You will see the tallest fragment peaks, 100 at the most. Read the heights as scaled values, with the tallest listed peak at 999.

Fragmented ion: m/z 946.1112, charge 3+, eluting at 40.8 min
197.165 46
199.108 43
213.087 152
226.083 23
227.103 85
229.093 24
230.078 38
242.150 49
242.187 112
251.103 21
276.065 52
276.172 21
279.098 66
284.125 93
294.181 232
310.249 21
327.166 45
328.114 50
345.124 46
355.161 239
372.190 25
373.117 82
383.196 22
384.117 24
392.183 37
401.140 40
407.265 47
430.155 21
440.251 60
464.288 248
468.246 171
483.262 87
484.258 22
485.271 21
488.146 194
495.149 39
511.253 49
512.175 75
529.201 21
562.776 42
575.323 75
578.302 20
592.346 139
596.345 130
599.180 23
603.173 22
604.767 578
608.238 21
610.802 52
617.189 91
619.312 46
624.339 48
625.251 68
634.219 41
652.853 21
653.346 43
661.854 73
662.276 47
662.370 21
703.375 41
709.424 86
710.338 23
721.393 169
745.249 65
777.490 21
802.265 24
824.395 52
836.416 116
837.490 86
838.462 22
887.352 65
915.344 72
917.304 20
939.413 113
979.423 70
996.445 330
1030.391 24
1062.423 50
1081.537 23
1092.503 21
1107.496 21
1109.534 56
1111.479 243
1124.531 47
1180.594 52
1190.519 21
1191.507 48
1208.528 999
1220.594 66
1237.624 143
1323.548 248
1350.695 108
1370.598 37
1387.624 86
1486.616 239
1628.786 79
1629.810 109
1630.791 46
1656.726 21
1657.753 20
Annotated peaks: 294.181 -> y2, 407.265 -> y3, 464.288 -> y4, 592.346 -> y5, 721.393 -> y6, 836.416 -> y7, 996.445 -> y8, 1111.479 -> y9, 1208.528 -> y10, 604.767 -> y10++, 1323.548 -> y11, 662.276 -> y11++, 1486.616 -> y12, 1656.726 -> y14, 242.187 -> b2, 596.345 -> b6, 709.424 -> b7, 837.490 -> b8, 1180.594 -> b11, 1237.624 -> b12, 619.312 -> b12++, 1350.695 -> b13, 1628.786 -> b15, 276.172 -> y2-H2O, 575.323 -> y5-NH3, 703.375 -> y6-H2O, 979.423 -> y8-NH3, 1190.519 -> y10-H2O, 1191.507 -> y10-NH3, 1220.594 -> b12-NH3, 610.802 -> b12-NH3++, 199.108 -> PE-CO internal, 213.087 -> DP internal, 227.103 -> PE internal, 229.093 -> NN internal, 230.078 -> ND internal, 242.150 -> IQ internal, 251.103 -> YD-CO internal, 276.065 -> DC[Carbamidomethyl] internal, 279.098 -> YD internal, 284.125 -> PEG internal, 328.114 -> DPD internal, 355.161 -> PEGA internal, 373.117 -> PDC[Carbamidomethyl] internal, 392.183 -> LYD internal, 401.140 -> NNDG internal, 430.155 -> DEQG internal, 468.246 -> PEGAI internal, 488.146 -> DPDC[Carbamidomethyl] internal, 617.189 -> PDC[Carbamidomethyl]DE internal, 745.249 -> PDC[Carbamidomethyl]DEQ internal
Hits:
* IKPEGAIQNNDGLYDPDC[Carbamidomethyl]DEQGLFK (0.99)
Modifications: carbamidomethylation on C18
Monoisotopic mass: 2835.3021 Da
Precursor error: +3.4 ppm
Explained intensity: 76%
Backbone bonds with an ion: 17 of 24
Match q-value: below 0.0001
Protein match: Epithelial cell adhesion molecule (Epcam, Q99JW5)
Residues: 82-106
Neutral mass: 2835.312 Da
Residues whose order the peaks leave open: I1-K2, P3-A6, N9-D11, F24-K25

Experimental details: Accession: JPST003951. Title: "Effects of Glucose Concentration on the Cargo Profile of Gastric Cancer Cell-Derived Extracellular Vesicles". Organism of origin: Mus musculus. Proteolytic enzyme: trypsin. MS/MS acquired on Q Exactive.